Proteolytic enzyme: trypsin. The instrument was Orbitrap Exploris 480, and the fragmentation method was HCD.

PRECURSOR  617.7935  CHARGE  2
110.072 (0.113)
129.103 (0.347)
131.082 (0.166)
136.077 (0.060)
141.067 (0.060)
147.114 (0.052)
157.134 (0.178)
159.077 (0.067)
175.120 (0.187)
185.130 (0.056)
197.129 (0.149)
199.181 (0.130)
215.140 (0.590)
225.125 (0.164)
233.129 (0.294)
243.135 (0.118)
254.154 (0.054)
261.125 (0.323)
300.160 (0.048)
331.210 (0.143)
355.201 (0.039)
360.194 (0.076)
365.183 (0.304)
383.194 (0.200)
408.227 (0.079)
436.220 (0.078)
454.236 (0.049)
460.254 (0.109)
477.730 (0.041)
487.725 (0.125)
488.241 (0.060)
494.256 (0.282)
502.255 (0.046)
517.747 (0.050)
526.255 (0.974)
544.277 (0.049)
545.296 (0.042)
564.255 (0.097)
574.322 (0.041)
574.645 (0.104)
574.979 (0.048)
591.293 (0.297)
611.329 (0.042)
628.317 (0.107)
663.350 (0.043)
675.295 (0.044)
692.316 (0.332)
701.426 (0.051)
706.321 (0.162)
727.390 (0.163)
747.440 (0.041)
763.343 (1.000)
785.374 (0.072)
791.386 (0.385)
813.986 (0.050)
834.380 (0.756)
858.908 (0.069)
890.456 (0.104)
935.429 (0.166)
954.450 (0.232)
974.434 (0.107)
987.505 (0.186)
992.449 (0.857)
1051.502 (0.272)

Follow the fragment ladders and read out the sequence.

From precursor m/z 617.7935 and charge 2+, the neutral mass comes to 1233.572 Da.

y ions in order from the C-terminus, measured from water plus a proton (19.018):
y1 175.120: +156.102 = R
y ion 331.210: +156.090 = a gap that may be R, or G + V (this step gives no order)
y ion 460.254: +129.044 = E
y ion 591.293: +131.039 = M
y ion 706.321: +115.028 = D
y ion 763.343: +57.022 = G
y ion 834.380: +71.037 = A
y ion 935.429: +101.049 = T
y ion 992.449: +57.020 = G
The last y ion falls 242.13 short of MH+, which corresponds to a gap that may be E + L/I, or K + N (this step gives no order)

b ions read from the N-terminal end; the starting point is a proton (1.007):
b2 243.135: +242.128 = a gap that may be E + L/I, or K + N (this step gives no order)
b3 300.160: +57.025 = G

These singly charged ions give only part of the sequence: [242.128 Da]GTAGDME[156.090 Da]R.

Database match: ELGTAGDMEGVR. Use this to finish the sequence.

EL accounts for the 242.128 gap (calc. 242.127).
GV accounts for the 156.090 gap (calc. 156.090).
Its calculated mass is 1233.566 Da, and the precursor gives 1233.572.

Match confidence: 99%
Assignments: 175.120 (y1); 331.210 (y3); 460.254 (y4); 591.293 (y5); 706.321 (y6); 763.343 (y7); 834.380 (y8); 935.429 (y9); 992.449 (y10); 243.135 (b2); 300.160 (b3); 974.434 (y10-H2O); 487.725 (y10-H2O(2+)); 225.125 (b2-H2O); 383.194 (b4-H2O); 454.236 (b5-H2O); 215.140 (a2); 131.082 (internal GT-CO); 141.067 (internal GT-H2O); 159.077 (internal GT)